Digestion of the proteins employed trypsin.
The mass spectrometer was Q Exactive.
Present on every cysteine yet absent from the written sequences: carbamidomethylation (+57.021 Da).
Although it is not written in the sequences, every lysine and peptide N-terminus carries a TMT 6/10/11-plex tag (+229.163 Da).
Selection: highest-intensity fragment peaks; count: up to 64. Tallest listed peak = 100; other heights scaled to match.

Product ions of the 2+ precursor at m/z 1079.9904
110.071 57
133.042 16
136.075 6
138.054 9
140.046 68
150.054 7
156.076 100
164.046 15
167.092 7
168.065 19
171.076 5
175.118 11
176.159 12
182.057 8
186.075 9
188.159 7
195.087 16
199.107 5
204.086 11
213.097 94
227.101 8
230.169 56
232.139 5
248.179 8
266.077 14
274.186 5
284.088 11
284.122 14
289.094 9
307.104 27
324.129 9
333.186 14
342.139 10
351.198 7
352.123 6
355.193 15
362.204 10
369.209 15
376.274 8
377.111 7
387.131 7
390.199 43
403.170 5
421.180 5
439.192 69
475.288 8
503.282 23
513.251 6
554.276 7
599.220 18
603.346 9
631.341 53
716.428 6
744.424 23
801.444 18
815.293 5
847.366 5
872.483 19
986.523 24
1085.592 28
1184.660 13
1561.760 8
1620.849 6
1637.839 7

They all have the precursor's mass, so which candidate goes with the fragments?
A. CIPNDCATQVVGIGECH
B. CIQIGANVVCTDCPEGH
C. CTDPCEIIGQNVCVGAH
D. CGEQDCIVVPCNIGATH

CIQIGANVVCTDCPEGH, option B.

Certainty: 90%
Fragment annotation: y1 = 156.08, y2 = 213.10, y3 = 342.14, y4 = 439.19, y5 = 599.22, y7 = 815.29, b1 = 390.20, b2 = 503.28, b3 = 631.34, b4 = 744.42, b5 = 801.44, b6 = 872.48, b7 = 986.52, b8 = 1085.59, b9 = 1184.66, y2-H2O = 195.09, y3-H2O = 324.13, y4-H2O = 421.18, a1 = 362.20, a2 = 475.29, a3 = 603.35, a4 = 716.43, PE-CO internal = 199.11, PE internal = 227.10, PEG internal = 284.12, CTD internal = 377.11, CPE internal = 387.13, imm H = 110.07, imm C(cam) = 133.04, tag ion = 230.17